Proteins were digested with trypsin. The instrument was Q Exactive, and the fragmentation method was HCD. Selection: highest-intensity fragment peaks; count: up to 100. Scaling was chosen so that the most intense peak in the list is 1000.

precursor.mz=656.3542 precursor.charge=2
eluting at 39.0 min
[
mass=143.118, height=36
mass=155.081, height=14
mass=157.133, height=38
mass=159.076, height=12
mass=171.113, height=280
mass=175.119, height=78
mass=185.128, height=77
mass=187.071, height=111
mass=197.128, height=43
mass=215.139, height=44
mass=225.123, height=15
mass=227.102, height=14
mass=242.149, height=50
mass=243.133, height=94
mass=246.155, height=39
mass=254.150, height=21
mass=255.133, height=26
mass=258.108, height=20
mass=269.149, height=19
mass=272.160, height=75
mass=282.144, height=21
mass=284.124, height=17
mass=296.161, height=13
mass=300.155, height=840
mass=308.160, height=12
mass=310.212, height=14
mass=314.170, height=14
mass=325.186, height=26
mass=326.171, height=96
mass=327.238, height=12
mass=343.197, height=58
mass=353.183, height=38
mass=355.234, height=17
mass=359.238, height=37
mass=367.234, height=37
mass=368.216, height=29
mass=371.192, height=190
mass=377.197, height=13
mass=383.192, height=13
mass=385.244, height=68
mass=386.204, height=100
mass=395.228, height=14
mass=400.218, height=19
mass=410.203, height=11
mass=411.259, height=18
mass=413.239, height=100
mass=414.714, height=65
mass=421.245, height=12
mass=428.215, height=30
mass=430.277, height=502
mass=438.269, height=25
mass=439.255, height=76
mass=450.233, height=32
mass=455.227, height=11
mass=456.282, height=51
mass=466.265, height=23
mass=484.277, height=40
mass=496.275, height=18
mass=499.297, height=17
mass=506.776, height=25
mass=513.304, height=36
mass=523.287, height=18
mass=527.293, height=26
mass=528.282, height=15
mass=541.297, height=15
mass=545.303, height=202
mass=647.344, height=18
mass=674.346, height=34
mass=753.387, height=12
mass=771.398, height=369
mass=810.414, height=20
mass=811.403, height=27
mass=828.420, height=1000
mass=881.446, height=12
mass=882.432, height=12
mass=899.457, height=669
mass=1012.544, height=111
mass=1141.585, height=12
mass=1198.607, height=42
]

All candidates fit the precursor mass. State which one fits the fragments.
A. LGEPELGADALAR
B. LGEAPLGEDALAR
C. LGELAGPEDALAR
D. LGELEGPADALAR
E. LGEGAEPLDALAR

C, peptide LGELAGPEDALAR. Count of matched b and y ions: 12 for A, 14 for B, 21 for C, 15 for D and 13 for E.

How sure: high, 99%
Labelled peaks: a2 at 143.118; GP internal at 155.081; LA-CO internal at 157.133; GE-CO internal at 159.076; b2 at 171.113; y1 at 175.119; LA internal at 185.128; GE internal at 187.071; EL-CO internal at 215.139; EL-H2O internal at 225.123; PE internal at 227.102; LAG internal at 242.149; EL internal at 243.133; y2 at 246.155; a3 at 272.160; b3-H2O at 282.144; GPE internal at 284.124; ELA-H2O internal at 296.161; b3 at 300.155; ELA internal at 314.170; y3 at 359.238; GELA internal at 371.192; y7-H2O++ at 377.197; a4 at 385.244; y7++ at 386.204; b4-H2O at 395.228; b4 at 413.239; y8++ at 414.714; y4 at 430.277; y9++ at 450.233; a5 at 456.282; b5-H2O at 466.265; b5 at 484.277; y10++ at 506.776; a6 at 513.304; b6-H2O at 523.287; y5-H2O at 527.293; y5-NH3 at 528.282; b6 at 541.297; y5 at 545.303; p-H2O++ at 647.344; y6 at 674.346; y7-H2O at 753.387; y7 at 771.398; y8-H2O at 810.414; y8 at 828.420; y9-H2O at 881.446; y9 at 899.457; y10 at 1012.544; y11 at 1141.585; y12 at 1198.607